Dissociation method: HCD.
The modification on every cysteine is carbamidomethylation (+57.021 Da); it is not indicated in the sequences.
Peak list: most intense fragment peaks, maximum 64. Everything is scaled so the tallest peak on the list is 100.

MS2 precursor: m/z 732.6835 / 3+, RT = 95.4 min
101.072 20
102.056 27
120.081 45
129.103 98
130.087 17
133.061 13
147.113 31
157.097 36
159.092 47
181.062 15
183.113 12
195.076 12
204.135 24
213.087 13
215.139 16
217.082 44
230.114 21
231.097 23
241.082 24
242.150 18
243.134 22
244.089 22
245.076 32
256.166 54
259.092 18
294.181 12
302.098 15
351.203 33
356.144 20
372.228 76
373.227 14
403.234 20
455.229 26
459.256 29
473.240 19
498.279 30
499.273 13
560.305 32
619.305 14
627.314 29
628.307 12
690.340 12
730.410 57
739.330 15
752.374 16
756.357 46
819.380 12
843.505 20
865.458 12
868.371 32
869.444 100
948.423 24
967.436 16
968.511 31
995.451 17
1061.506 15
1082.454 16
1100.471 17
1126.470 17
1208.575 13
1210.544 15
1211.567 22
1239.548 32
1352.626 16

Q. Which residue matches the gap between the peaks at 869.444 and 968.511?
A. A residue mass of 99.068, that of valine (V), matches the observed gap of 99.067.

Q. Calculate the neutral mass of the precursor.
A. A neutral mass of 2195.029 Da follows from (m/z − 1.00728) × 3.

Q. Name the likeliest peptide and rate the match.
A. EEGSKPEEVDQVLEEFGFK
Estimated confidence: confident

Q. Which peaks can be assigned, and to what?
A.
  869.44 y7
  129.10 y1-H2O
  756.36 y6
  120.08 imm(F)
  351.20 y3
  868.37 b8-H2O
  147.11 y1
  968.51 y8
  627.31 y5
  102.06 a1
  241.08 b2-H2O
  231.10 a2
  356.14 internal PEE
  101.07 imm(Q)
  259.09 b2
  1100.47 b10
  130.09 y1-NH3
  1082.45 b10-H2O
  967.44 b9-H2O
  739.33 b7-H2O
  294.18 y2

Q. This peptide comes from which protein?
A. Peroxisomal bifunctional enzyme (EHHADH, Q08426), residues 497 to 515.

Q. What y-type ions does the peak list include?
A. y1, y2, y3, y5, y6, y7 and y8.

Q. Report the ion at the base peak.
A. m/z 869.444 is due to y7, that is, the last 7 residues (LEEFGFK), charge 1+.

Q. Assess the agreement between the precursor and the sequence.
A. A theoretical m/z of 732.6829 puts the error at +0.8 ppm.